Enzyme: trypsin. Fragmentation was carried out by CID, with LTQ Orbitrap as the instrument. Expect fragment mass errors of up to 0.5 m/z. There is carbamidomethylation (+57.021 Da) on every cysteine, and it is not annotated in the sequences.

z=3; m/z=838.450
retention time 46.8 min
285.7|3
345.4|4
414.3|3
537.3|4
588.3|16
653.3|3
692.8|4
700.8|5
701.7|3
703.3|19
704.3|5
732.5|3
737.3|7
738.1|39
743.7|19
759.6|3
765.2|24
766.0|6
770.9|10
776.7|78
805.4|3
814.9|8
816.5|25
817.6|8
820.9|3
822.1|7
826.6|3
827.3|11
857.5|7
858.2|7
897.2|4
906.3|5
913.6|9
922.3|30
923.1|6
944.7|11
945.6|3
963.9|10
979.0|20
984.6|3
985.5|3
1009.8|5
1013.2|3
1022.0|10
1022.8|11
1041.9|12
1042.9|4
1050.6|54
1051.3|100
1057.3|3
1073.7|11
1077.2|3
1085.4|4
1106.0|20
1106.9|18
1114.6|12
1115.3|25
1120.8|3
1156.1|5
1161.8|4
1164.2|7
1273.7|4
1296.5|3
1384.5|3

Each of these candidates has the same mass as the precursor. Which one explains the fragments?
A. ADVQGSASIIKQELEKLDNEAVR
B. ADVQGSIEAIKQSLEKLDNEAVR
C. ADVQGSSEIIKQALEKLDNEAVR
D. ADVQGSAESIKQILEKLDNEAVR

Answer: B, ADVQGSIEAIKQSLEKLDNEAVR. b and y ions matched to peaks: 18 for A, 25 for B, 18 for C and 18 for D.

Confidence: 0.99
Assigned peaks: 345.4 y3; 588.3 y5; 703.3 y6; 816.5 y7; 944.7 y8; 1073.7 y9; 537.3 y9++; 1273.7 y11; 765.2 y13++; 822.1 y14++; 857.5 y15++; 922.3 y16++; 979.0 y17++; 1022.0 y18++; 1050.6 y19++; 1114.6 y20++; 743.7 y20+++; 1164.2 y21++; 814.9 y22+++; 414.3 b4; 984.6 b10; 906.3 b17++; 963.9 b18++; 1120.8 b21++; 1041.9 y19-H2O++; 653.3 b7-H2O; 776.7 y21+++ or b15-H2O++; 1106.0 y20-H2O++ or y20-NH3++; 704.3 y6 isotope; 817.6 y7 isotope; 945.6 y8 isotope